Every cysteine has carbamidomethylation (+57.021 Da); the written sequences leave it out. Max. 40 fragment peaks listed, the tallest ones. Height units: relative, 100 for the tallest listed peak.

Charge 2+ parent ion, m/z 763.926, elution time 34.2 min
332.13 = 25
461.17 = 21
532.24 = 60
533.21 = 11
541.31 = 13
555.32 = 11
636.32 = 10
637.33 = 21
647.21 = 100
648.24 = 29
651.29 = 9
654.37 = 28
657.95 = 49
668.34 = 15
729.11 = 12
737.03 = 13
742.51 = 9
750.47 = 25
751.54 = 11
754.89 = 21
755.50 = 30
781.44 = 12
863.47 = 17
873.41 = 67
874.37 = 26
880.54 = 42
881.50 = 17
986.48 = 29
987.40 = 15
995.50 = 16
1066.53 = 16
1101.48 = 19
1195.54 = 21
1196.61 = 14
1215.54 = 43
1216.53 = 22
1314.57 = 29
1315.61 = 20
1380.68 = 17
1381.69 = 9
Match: VLVNDLILDAEGQK
P(correct): 0.99
PTMs: none; Formula: C67H115N17O23; Calculated mass: 1525.8352 Da; Matched intensity: 89%; Precursor neutral mass: 1525.837 Da; Residues whose order the peaks leave open: V1-L2, G12-Q13
Peak assignments: {"647.21": "y6", "873.41": "y8", "532.24": "y5", "657.95": "y12^2+", "1215.54": "y11", "880.54": "b8", "648.24": "y6 13C", "986.48": "y9", "1314.57": "y12", "654.37": "b6", "874.37": "y8 13C", "332.13": "y3", "750.47": "b7-NH3", "1216.53": "y11 13C", "637.33": "b6-NH3", "754.89": "precursor-H2O^2+", "1195.54": "b11", "461.17": "y4", "1315.61": "y12 13C", "1101.48": "y10", "881.50": "b8 13C", "863.47": "b8-NH3", "1380.68": "b13", "995.50": "b9", "1066.53": "b10", "987.40": "y9 13C", "1196.61": "b11 13C", "541.31": "b5", "533.21": "y5 13C", "751.54": "b7-NH3 13C", "636.32": "b6-H2O", "1381.69": "b13 13C"}

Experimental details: Biological source: Eubacterium limosum. The sample: strain: ATCC 8486; genome: CP019962.1; material: cells; treatment: gamma-butyrobetaine as growth substrate; dose: 50 mM; medium: defined anaerobic low salt medium. Digestion enzyme: trypsin. Mass spectrometer: Orbitrap Fusion. Fragments were measured at unit resolution, so match them within 0.5 m/z.